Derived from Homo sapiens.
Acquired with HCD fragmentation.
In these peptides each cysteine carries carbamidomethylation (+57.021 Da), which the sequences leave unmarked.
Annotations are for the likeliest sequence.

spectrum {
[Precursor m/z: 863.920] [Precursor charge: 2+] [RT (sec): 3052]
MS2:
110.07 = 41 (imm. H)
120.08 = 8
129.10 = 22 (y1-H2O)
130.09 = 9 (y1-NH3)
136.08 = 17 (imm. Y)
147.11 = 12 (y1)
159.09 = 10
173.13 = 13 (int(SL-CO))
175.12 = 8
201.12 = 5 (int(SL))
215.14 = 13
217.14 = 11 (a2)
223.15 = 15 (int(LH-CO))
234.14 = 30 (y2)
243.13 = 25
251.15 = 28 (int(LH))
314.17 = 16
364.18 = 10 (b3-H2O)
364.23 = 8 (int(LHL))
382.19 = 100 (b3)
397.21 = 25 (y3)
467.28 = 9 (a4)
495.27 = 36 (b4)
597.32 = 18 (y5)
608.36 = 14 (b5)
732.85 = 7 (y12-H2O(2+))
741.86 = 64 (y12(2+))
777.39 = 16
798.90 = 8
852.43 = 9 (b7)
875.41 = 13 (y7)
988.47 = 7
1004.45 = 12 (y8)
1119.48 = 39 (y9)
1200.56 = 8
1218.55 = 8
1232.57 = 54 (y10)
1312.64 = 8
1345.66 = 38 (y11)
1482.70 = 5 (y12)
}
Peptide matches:
1. MLHLIDQ(deam)YDSLYSK, 99%
Elemental formula: C78H119N17O25S
Explained intensity: 83%
Cleavages seen: 10 of 13
Source protein: Volume-regulated anion channel subunit LRRC8E (LRRC8E, Q6NSJ5)
Taxon: Homo sapiens
Observed mass: 1725.825 Da
Stretches of unproven order: M1-L2, Y8-D9, S10-L11